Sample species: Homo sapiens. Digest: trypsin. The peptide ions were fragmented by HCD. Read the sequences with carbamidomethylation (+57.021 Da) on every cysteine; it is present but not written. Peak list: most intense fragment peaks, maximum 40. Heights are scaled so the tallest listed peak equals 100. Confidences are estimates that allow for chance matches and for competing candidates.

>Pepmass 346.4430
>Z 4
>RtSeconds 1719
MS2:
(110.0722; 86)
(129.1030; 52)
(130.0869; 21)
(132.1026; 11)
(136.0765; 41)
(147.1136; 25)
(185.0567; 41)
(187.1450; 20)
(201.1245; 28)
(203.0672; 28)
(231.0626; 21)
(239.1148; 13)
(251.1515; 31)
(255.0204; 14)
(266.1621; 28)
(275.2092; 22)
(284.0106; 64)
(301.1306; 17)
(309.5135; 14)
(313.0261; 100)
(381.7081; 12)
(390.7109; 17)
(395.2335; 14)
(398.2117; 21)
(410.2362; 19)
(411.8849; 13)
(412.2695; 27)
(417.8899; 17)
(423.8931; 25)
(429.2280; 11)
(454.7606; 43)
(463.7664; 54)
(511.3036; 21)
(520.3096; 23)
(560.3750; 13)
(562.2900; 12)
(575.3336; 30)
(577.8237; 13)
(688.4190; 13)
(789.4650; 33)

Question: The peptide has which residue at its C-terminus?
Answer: The residue is lysine (K).

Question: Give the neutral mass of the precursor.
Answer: 1381.743 Da = 4 × (m/z − 1.00728).

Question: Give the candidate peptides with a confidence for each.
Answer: LDDLHTLYHKK, secure

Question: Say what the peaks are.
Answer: 147.11 y1, 275.21 y2, 412.27 y3, 575.33 y4, 688.42 y5, 789.47 y6, 395.23 y6^2, 463.77 y7^2, 309.51 y7^3, 520.31 y8^2, 577.82 y9^2, 423.89 y10^3, 129.10 y1-H2O, 130.09 y1-NH3, 454.76 y7-H2O^2, 511.30 y8-H2O^2, 201.12 a2, 203.07 internal DD-CO, 231.06 internal DD, 239.11 internal HT, 251.15 internal LH, 266.16 internal HK, 301.13 internal YH, 429.23 internal YHK, 110.07 Imm-H, 136.08 Imm-Y

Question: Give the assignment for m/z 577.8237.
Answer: That's y9^2 at m/z 577.8237, in other words the last 9 residues (DLHTLYHKK), charge 2+.

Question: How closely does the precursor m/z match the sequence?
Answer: A theoretical m/z of 346.4411 puts the error at +5.4 ppm.

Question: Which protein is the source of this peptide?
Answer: Golgi-associated PDZ and coiled-coil motif-containing protein (GOPC, Q9HD26), residues 450 to 460.